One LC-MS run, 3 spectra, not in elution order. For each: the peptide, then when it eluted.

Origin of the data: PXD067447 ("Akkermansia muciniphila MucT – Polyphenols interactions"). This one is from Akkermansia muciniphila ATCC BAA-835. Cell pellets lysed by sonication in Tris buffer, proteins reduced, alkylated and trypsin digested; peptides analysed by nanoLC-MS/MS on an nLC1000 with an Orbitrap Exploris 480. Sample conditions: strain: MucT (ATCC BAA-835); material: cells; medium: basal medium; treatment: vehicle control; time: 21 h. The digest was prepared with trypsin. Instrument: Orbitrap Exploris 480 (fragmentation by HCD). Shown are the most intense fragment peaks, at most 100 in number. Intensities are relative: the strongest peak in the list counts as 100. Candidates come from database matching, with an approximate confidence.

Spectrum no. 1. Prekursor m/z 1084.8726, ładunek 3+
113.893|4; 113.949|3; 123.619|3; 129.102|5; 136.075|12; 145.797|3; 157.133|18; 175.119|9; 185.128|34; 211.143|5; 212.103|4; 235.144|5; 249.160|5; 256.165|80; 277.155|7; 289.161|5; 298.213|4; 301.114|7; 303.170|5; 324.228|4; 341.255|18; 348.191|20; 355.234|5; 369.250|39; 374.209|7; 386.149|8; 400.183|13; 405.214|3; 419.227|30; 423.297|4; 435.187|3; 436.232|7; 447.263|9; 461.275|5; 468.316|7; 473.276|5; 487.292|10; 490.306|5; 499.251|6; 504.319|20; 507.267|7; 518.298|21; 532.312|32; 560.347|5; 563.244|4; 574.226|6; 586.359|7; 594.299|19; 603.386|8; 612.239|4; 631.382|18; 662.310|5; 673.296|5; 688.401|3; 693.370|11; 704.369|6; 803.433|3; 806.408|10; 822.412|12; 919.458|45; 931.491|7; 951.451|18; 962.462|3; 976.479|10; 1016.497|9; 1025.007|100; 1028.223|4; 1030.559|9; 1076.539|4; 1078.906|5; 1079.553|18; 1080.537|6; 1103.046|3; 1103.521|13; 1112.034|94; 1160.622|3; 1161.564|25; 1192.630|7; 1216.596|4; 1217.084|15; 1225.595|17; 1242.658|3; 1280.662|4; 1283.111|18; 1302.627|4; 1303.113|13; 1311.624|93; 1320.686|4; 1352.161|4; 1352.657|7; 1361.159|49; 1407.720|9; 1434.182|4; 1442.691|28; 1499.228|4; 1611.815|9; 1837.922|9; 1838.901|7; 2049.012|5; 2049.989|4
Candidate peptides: {"ALALYVGDQVC[Propionamide]PNPEGFSQLKEEVSAFNR": 0.90}
Fragment matches: immonium Y = 136.075, a2 = 157.133, y1 = 175.119, b2 = 185.128, PN internal = 212.103, LY-CO internal = 249.160, b3 = 256.165, LY internal = 277.155, y2 = 289.161, LAL internal = 298.213, GDQ internal = 301.114, a4 = 341.255, ALY internal = 348.191, b4 = 369.250, C[Propionamide]PN internal = 386.149, VGDQ internal = 400.183, VSAF internal = 405.214, YVGD internal = 435.187, y3 = 436.232, ALYV internal = 447.263, LALY internal = 461.275, a5 = 504.319, y4 = 507.267, b5 = 532.312, y5 = 594.299, a6 = 603.386, b6 = 631.382, b7 = 688.401, y6 = 693.370, y12++ = 704.369, b8 = 803.433, y14++ = 806.408, y7 = 822.412, y16++ = 919.458, b9 = 931.491, y8 = 951.451, y17++ = 976.479, y18-NH3++ = 1016.497, y18++ = 1025.007, b10 = 1030.559, y9 = 1079.553, y19-NH3++ = 1103.521, y19++ = 1112.034, y20++ = 1161.564, y10 = 1192.630, y21-H2O++ = 1216.596, y21-NH3++ = 1217.084, y21++ = 1225.595, y22++ = 1283.111, y23-H2O++ = 1302.627, y23-NH3++ = 1303.113, y23++ = 1311.624, y11 = 1320.686, y24-H2O++ = 1352.161, y24-NH3++ = 1352.657, y24++ = 1361.159, y12 = 1407.720, y25-NH3++ = 1434.182, y25++ = 1442.691, y26++ = 1499.228, y14 = 1611.815, y16 = 1837.922, y18 = 2049.012
tR = 42.7 min

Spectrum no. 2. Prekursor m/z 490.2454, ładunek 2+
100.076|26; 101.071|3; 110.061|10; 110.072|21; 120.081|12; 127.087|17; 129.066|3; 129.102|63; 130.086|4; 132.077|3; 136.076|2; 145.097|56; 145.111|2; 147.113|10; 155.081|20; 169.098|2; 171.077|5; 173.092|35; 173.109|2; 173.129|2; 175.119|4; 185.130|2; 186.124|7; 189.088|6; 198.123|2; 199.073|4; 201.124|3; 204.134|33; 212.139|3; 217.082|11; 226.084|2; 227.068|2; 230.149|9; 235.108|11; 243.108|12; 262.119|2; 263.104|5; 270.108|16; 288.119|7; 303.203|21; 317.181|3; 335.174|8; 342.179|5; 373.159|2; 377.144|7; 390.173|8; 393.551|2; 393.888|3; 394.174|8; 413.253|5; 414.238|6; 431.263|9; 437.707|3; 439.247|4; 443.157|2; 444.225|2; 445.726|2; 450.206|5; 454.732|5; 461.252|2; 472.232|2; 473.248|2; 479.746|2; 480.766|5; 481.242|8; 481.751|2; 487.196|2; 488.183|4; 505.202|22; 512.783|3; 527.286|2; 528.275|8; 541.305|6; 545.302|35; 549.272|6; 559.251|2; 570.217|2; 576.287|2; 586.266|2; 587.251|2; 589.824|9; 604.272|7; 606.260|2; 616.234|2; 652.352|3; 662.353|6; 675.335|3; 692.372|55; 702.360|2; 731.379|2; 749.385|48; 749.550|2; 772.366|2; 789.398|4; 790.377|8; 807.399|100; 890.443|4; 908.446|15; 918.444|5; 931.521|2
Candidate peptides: {"ATDFNQVGK": 0.99}
Fragment matches: immonium Q = 101.071, immonium F = 120.081, y1-H2O = 129.102, y1-NH3 = 130.086, a2 = 145.097, y1 = 147.113, b2-H2O = 155.081, b2 = 173.092, y2-H2O = 186.124, TD-CO internal = 189.088, TD-H2O internal = 199.073, y2 = 204.134, TD internal = 217.082, DF-CO internal = 235.108, NQ internal = 243.108, FN internal = 262.119, DF internal = 263.104, b3-H2O = 270.108, b3 = 288.119, y3 = 303.203, NQV internal = 342.179, DFN internal = 377.144, y4-H2O = 413.253, y4-NH3 = 414.238, y4 = 431.263, y8-H2O++ = 445.726, y8++ = 454.732, precursor-H2O++ = 481.242, DFNQ internal = 505.202, y5-NH3 = 528.275, y5 = 545.302, y6 = 692.372, y7-NH3 = 790.377, y7 = 807.399, y8-H2O = 890.443, y8 = 908.446
tR = 12.4 min

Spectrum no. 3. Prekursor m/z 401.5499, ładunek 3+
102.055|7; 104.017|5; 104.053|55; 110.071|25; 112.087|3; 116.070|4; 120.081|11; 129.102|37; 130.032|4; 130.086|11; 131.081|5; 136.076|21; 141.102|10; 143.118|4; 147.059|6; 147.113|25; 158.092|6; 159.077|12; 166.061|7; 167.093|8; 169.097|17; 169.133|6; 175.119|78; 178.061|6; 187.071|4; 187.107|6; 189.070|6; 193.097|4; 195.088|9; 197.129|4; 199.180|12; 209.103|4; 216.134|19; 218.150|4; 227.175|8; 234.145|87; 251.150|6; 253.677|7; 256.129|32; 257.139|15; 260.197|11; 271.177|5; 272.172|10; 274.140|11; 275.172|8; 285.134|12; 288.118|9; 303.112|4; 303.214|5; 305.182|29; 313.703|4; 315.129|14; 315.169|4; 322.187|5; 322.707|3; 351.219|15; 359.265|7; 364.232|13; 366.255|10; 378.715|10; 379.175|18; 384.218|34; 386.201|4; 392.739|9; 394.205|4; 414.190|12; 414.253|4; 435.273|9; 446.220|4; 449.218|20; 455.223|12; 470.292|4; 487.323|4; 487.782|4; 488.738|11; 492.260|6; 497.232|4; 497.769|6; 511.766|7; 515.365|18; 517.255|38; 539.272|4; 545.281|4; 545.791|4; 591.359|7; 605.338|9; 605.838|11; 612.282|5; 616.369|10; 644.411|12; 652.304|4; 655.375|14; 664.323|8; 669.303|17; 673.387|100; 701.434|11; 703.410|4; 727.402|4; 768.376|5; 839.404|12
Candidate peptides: {"IIHAVGYC[Propionamide]GAK": 0.90}
Fragment matches: immonium H = 110.071, y1-H2O = 129.102, y1-NH3 = 130.086, immonium Y = 136.076, y1 = 147.113, a2 = 199.180, y2 = 218.150, b2 = 227.175, y3 = 275.172, b3 = 364.232, b4 = 435.273, y4 = 449.218, y9++ = 488.738, y10++ = 545.281, b6 = 591.359, y5 = 612.282, y6 = 669.303, y7 = 768.376, y8 = 839.404
tR = 13.5 min